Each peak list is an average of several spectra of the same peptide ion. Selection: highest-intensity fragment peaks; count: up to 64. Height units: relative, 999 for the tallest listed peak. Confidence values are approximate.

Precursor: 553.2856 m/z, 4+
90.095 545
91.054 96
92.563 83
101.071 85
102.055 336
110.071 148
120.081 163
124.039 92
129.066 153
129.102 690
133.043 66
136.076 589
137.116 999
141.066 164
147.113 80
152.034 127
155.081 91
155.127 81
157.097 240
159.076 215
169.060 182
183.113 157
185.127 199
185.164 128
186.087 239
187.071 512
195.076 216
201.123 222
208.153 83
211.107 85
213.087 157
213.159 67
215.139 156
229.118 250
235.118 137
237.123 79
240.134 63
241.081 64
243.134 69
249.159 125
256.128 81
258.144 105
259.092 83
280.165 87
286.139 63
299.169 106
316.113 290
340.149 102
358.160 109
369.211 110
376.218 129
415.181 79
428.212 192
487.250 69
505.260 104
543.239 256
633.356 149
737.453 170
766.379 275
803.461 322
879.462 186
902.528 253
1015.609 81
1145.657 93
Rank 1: PHTKFESEVYILSK(+8)DEGGR(+10)
Conf.: 90%
Matched intensity: 23%
Bond coverage: 7 of 18
Fragment matches:
  102.055 immonium E
  110.071 immonium H
  120.081 immonium F
  136.076 immonium Y
  185.127 y(1)
  235.118 b(2)
  256.128 y(7)^3
  299.169 y(3)
  428.212 y(4)
  543.239 y(5)
  766.379 y(7)
  879.462 y(8)

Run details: Species: Escherichia coli. Fragmentation type: HCD.